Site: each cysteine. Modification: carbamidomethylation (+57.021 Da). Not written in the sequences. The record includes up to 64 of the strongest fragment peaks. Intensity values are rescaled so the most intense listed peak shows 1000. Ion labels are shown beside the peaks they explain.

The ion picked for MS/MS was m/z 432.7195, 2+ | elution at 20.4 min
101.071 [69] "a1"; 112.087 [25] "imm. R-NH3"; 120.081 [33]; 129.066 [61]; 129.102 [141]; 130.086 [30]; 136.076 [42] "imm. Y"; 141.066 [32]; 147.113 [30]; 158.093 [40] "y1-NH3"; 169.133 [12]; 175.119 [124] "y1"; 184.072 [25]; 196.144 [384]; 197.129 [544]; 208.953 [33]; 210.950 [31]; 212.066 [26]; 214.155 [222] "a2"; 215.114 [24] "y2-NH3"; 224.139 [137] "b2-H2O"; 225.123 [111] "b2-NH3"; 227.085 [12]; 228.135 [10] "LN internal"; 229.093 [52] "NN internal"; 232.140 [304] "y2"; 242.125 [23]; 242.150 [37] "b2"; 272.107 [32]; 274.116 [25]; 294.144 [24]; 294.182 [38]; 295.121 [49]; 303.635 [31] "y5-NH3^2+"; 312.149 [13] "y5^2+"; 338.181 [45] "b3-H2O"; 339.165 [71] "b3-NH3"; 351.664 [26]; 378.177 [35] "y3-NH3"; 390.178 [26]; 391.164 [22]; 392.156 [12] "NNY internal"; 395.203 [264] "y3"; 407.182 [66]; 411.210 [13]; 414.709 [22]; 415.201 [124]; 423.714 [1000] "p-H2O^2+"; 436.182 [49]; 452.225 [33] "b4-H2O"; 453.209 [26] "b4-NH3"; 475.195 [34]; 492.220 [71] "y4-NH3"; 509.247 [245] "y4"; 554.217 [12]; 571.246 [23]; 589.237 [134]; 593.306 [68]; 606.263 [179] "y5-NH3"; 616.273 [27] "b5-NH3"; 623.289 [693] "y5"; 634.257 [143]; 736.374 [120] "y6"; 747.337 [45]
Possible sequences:
- QLNNYGR, probability 99%
Modified residues: none
Calculated monoisotopic mass: 863.4250 Da
Error: -0.6 ppm
Share of listed intensity explained: 63%
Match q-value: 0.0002
Observed mass: 863.424 Da
Order taken from the database: none

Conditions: Origin (species): Toxoplasma gondii RH. The study sought to identify conoid-associated proteins in Toxoplasma gondii tachyzoites by proximity biotinylation (BioID). Three apical bait proteins (SAS6L, RNG2, MORN3) were fused to the biotin ligase BirA*, and streptavidin-enriched proteins were compared with those from the untagged parental line by label-free spectral counting. Sample conditions: strain: RH Δku80 TATi; material: tachyzoites; treatment: biotin; dose: 150 µM; time: 24 h; medium: ED1 medium in human foreskin fibroblasts; extract: streptavidin pulldown. Digestion of the proteins employed trypsin. Measured on Q Exactive.